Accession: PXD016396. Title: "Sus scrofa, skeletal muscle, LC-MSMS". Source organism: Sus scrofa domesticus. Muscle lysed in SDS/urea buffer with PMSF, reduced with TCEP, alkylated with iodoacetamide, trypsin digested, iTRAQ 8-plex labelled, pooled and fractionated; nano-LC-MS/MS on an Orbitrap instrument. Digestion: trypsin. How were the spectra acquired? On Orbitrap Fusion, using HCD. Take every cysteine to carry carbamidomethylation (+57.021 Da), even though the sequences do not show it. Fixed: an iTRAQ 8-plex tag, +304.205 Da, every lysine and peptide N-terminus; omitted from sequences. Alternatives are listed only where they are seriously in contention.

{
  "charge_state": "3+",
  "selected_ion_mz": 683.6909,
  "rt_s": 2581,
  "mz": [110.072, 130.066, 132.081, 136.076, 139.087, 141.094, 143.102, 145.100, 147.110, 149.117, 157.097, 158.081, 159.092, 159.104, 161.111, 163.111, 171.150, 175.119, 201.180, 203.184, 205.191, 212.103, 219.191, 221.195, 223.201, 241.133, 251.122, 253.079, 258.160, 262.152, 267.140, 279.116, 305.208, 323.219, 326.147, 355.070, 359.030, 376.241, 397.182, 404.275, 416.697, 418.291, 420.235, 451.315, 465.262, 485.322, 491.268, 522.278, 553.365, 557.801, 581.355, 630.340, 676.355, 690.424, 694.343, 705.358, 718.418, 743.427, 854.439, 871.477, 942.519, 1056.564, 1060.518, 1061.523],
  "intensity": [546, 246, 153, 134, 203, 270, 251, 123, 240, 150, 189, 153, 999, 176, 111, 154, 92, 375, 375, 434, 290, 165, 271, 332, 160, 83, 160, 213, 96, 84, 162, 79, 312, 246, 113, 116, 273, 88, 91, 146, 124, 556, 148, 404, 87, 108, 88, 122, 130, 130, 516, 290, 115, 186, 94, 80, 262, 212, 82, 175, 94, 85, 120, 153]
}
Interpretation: LYHPNNAQLGM(ox)AIMR
Est. probability: 55%
Also possible: LYHPNNAQLGMAIM(ox)R, 45%
The peaks do not settle the modification site.
Peaks accounted for, assuming the first: 175.12 is y1 | 694.34 is y6 | 418.29 is b1 | 581.36 is b2 | 718.42 is b3 | 465.26 is b5 2+ | 522.28 is b6 2+ | 557.80 is b7 2+ | 630.34 is y6-CH4SO | 743.43 is y7-CH4SO | 871.48 is y8-CH4SO | 942.52 is y9-CH4SO | 1056.56 is y10-CH4SO | 553.37 is a2 | 690.42 is a3 | 326.15 is internal PNN | 397.18 is internal PNNA | 110.07 is H immonium | 136.08 is Y immonium